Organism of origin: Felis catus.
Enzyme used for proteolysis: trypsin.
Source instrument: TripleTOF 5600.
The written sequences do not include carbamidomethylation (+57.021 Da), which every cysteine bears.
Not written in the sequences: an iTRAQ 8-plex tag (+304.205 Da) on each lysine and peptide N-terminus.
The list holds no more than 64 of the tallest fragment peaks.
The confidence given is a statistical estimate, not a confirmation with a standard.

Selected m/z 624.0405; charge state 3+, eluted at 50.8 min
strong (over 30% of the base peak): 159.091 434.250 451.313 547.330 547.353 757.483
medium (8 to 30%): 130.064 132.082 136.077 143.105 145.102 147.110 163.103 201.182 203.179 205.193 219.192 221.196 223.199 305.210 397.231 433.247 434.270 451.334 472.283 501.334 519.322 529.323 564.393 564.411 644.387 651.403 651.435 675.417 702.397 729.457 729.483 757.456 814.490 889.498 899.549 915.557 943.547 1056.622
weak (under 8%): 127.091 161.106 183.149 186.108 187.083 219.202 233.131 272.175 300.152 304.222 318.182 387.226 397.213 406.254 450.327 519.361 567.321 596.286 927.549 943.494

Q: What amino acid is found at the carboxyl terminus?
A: That is lysine (K).

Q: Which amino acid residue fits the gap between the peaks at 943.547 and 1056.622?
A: Spacing 113.075 -> leucine or isoleucine (L/I), residue mass 113.084.

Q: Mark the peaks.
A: 451.313 [y1 +K] | 564.411 [y2 +L] | 651.435 [y3 +S] | 814.490 [y4 +Y] | 434.250 [b1 +E] | 547.330 [b2 +I] | 644.387 [b3 +P] | 757.483 [b4 +L] | 943.547 [b5 +W] | 1056.622 [b6 +I] | 529.323 [b2-H2O] | 406.254 [a1] | 915.557 [a5] | 136.077 [immonium Y] | 159.091 [immonium W] | 305.210 [whole tag]

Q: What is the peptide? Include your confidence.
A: EIPLWIYSLK
How sure: confident
Lower-ranked matches: n/a

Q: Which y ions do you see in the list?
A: y1, y2, y3 and y4.